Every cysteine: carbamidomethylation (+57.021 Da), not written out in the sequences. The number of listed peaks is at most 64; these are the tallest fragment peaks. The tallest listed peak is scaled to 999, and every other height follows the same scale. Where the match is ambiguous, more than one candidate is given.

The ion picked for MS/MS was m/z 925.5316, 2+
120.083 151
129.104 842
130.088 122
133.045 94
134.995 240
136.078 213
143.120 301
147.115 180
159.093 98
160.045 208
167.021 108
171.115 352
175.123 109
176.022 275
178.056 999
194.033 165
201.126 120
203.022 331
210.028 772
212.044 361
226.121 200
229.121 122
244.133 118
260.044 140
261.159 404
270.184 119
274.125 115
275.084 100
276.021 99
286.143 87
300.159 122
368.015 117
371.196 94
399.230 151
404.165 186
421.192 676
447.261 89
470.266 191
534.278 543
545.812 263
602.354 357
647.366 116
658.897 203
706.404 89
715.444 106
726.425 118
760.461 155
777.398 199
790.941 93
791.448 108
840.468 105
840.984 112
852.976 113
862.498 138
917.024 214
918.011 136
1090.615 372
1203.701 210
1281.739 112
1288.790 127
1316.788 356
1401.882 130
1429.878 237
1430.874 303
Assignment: AVVEAVHRLDLILCNK - 90%
Monoisotopic mass: 1849.0244 Da; Error: +13.1 ppm; Bonds covered: 12 of 15
Assignments:
- y1, 147.115
- y2, 261.159
- y3, 421.192
- y4, 534.278
- y5, 647.366
- y12++, 726.425
- y13++, 790.941
- b2, 171.115
- b3, 270.184
- b4, 399.230
- b5, 470.266
- b7, 706.404
- b8, 862.498
- b10, 1090.615
- b10++, 545.812
- b11, 1203.701
- b11++, 602.354
- b12, 1316.788
- b12++, 658.897
- b13, 1429.878
- b13++, 715.444
- y1-H2O, 129.104
- y1-NH3, 130.088
- y2-NH3, 244.133
- y3-NH3, 404.165
- a2, 143.120
- a12, 1288.790
- a13, 1401.882
- precursor-NH3++, 917.024
- internal VE-CO, 201.126
- internal VE, 229.121
- internal LC, 274.125
- internal CN, 275.084
- internal VEA, 300.159
- immonium C(cam), 133.045
- y13++ iso1, 791.448
- b13 iso1, 1430.874

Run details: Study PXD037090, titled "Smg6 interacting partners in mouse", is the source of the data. Sample source (organism): Mus musculus. Conditions of this sample: material: testis lysate; treatment: immunoprecipitation with anti-SMG7. The peptides come from proteins digested with trypsin. The instrument in this experiment was LTQ Orbitrap Elite; ions were fragmented by HCD.